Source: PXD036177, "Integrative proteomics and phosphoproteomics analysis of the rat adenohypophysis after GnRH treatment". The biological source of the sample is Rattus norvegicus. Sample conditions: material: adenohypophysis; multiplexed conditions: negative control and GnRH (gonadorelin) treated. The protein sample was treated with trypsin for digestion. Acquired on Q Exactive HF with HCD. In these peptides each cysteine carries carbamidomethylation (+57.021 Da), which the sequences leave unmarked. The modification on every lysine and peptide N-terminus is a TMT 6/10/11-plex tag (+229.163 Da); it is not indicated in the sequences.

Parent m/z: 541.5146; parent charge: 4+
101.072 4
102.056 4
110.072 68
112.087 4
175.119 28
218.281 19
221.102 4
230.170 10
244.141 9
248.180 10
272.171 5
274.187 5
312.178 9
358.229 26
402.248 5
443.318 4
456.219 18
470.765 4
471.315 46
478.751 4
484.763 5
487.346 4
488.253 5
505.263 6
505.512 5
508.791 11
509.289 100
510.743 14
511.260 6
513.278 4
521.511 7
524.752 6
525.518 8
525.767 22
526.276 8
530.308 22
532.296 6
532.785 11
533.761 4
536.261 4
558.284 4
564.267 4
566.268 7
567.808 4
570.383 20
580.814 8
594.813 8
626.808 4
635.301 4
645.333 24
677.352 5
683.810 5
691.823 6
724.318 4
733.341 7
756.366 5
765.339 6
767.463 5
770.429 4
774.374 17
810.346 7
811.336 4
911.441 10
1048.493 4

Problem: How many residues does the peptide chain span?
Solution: Its length is 15 residues.

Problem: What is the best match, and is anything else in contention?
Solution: QLVM[+15.9949]NHM[+15.9949]HHEDQQVR (99%)

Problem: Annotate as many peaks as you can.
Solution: Q immonium at 101.072 | E immonium at 102.056 | H immonium at 110.072 | R-17 immonium at 112.087 | y1 at 175.119 | intact tag at 230.170 | y2 at 274.187 | b1 at 358.229 | y3 at 402.248 | a2 at 443.318 | y7^2 at 456.219 | b2 at 471.315 | b6^2 at 484.763 | y4-17 at 513.278 | y8^2 at 524.752 | precursor-64^4 at 525.518 | y4 at 530.308 | b7^2 at 558.284 | b3 at 570.383 | b8^2 at 626.808 | y5 at 645.333 | y6-18 at 756.366 | b5-64 at 767.463 | y6 at 774.374 | y7 at 911.441 | y8 at 1048.493

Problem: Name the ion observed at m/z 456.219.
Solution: mz=456.219; ion=y7^2; description=the last 7 residues (HEDQQVR), charge 2+

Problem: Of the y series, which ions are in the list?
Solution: y1, y2, y3, y4, y5, y6, y7 and y8.

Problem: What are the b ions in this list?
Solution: b1, b2, b3, b6, b7 and b8.